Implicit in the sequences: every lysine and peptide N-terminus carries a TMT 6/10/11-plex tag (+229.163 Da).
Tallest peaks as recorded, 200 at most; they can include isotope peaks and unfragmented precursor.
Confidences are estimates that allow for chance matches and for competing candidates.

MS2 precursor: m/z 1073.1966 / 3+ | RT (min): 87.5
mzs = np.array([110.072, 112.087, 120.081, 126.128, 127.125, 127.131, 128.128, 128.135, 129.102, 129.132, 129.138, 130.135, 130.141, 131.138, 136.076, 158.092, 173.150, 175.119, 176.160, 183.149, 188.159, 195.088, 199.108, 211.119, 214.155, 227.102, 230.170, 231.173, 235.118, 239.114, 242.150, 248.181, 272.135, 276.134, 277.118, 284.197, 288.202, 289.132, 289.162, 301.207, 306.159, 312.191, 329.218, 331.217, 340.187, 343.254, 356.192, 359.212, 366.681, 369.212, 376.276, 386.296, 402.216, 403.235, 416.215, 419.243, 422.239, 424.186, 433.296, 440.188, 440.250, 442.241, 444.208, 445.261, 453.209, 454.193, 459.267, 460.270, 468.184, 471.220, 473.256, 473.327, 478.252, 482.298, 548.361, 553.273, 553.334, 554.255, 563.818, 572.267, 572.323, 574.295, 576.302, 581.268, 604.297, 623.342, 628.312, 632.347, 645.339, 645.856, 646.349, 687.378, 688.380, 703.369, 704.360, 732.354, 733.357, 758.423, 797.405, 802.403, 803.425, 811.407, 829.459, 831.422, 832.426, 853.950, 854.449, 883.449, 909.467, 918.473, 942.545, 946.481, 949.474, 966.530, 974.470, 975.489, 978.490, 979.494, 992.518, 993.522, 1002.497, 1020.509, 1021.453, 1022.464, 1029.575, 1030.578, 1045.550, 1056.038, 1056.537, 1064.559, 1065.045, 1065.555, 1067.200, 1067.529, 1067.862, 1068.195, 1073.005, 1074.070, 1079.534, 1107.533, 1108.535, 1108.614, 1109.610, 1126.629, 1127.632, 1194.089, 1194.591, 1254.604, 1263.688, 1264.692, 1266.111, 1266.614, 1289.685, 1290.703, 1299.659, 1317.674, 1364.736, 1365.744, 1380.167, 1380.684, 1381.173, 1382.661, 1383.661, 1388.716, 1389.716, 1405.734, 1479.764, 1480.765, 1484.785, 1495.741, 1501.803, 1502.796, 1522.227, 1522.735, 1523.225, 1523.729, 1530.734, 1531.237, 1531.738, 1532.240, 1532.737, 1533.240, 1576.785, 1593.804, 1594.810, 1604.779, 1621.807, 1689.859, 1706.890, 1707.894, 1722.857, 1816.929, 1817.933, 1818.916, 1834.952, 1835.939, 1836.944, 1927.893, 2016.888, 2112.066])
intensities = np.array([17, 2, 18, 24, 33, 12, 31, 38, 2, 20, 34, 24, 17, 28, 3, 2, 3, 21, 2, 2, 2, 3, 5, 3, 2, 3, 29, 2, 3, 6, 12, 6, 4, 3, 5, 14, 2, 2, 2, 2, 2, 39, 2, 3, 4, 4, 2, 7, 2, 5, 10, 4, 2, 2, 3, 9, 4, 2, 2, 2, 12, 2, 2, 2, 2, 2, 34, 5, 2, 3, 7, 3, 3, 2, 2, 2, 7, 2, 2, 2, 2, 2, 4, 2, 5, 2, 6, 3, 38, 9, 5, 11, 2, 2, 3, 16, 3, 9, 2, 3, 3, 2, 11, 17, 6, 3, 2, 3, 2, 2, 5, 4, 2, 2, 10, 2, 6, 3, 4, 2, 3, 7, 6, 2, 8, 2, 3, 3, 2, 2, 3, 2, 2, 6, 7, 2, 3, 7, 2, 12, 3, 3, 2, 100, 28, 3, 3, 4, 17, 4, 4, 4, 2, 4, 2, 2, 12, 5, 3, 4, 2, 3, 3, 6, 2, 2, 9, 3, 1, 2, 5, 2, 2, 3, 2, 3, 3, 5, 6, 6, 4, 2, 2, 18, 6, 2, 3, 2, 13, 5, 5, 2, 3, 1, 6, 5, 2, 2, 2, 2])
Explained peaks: 175.119 is y1+ | 289.162 is y2+ | 459.267 is y4+ | 574.295 is y5+ | 687.378 is y6+ | 802.403 is y7+ | 1290.703 is y9+ | 645.856 is y9++ | 1405.734 is y10+ | 703.369 is y10++ | 1621.807 is y12+ | 811.407 is y12++ | 1722.857 is y13+ | 918.473 is y14++ | 1056.038 is y16++ | 1194.089 is y18++ | 359.212 is b1+ | 473.256 is b2+ | 604.297 is b3+ | 732.354 is b4+ | 831.422 is b5+ | 978.490 is b6+ | 1107.533 is b7+ | 1254.604 is b8+ | 1382.661 is b9+ | 1495.741 is b10+ | 1927.893 is b14+ | 1266.111 is b17++ | 1380.167 is b19++ | 158.092 is y1-NH3+ | 272.135 is y2-NH3+ | 442.241 is y4-NH3+ | 1388.716 is y10-NH3+ | 1604.779 is y12-NH3+ | 1817.933 is y14-H2O+ | 909.467 is y14-H2O++ | 331.217 is a1+ | 445.261 is a2+ | 576.302 is a3+ | 704.360 is a4+ | 803.425 is a5+ | 1079.534 is a7+ | 1067.200 is precursor-H2O+++ | 1067.529 is precursor-NH3+++ | 424.186 is int(FEF) | 112.087 is imm R-NH3 | 120.081 is imm F | 230.170 is tag ion | 126.128 is reporter ion | 127.125 is reporter ion | 127.131 is reporter ion | 128.128 is reporter ion | 128.135 is reporter ion | 129.132 is reporter ion | 129.138 is reporter ion | 130.135 is reporter ion | 130.141 is reporter ion | 131.138 is reporter ion | 231.173 is tag ion 13C | 460.270 is y4+ 13C | 646.349 is y9++ 13C | 688.380 is y6+ 13C | 733.357 is b4+ 13C | 832.426 is b5+ 13C | 979.494 is b6+ 13C | 1056.537 is y16++ 13C | 1067.862 is precursor-NH3+++ 13C | 1068.195 is precursor-NH3+++ 13C2 | 1108.535 is b7+ 13C | 1194.591 is y18++ 13C | 1266.614 is b17++ 13C | 1380.684 is b19++ 13C | 1381.173 is b19++ 13C2 | 1383.661 is b9+ 13C | 1389.716 is y10-NH3+ 13C | 1818.916 is y14-H2O+ 13C
Putative peptide: ENMQVFEFQLTSEDMKDLDGLNR (very high, 99%)
Elemental formula: C133[13C]8H223N33[15N]2O46S2
Monoisotopic mass: 3216.5837 Da
Matched intensity: 47%
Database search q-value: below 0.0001
Taxon: Equus caballus
Neutral mass: 3216.568 Da
Order taken from the database: S12-E13, M15-K16, G20-L21

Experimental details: Organism(s): Equus caballus. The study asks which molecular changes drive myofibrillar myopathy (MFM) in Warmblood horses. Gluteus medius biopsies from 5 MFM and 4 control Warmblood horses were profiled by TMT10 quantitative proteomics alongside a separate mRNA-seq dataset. The sample: strain: Warmblood; material: gluteus medius muscle; mixed groups: myofibrillar myopathy and control horses in one TMT10 set; extract: RIPA buffer protein extract, tryptic peptides. Protease used: trypsin. The mass spectrometer was Q Exactive HF.